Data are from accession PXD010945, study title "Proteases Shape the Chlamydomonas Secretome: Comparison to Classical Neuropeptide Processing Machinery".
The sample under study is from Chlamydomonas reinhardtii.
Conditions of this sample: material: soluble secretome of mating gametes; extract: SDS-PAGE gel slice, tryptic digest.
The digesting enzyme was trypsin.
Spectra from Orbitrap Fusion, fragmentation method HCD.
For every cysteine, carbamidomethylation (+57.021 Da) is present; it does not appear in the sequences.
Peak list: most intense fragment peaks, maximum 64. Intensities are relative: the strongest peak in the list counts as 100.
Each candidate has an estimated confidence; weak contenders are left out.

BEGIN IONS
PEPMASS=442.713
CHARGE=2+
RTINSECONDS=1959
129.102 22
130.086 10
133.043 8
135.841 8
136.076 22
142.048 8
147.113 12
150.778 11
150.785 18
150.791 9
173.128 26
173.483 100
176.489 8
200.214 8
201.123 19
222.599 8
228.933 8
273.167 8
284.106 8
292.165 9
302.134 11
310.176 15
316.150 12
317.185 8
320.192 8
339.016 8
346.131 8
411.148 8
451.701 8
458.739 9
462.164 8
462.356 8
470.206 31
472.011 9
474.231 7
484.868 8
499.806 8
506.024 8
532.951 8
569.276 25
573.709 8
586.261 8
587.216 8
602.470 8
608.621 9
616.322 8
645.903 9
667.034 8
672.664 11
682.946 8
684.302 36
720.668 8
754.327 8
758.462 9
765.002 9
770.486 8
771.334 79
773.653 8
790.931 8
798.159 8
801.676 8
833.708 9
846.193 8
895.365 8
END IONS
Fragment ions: y1 +K 147.113, y2 +Y 310.176, y3 +C 470.206, y4 +V 569.276, y5 +D 684.302, y6 +S 771.334, b2 +LS 201.123, b3 +D 316.150, y1-H2O 129.102, y1-NH3 130.086, y2-H2O 292.165, a2 173.128, internal SDV 302.134, internal SDVC 462.164, Imm-C(cam) 133.043, Imm-Y 136.076
Likeliest peptide: LSDVCYK (0.99)
Modifications: only the fixed ones | Monoisotopic mass: 883.4110 Da | Explained intensity: 41% | Protein match: Uncharacterized protein (CHLRE_02g142126v5, A8JDK1) | Location: 143-149 | Organism: Chlamydomonas reinhardtii | Measured neutral mass: 883.411 Da | Residues whose order the peaks leave open: none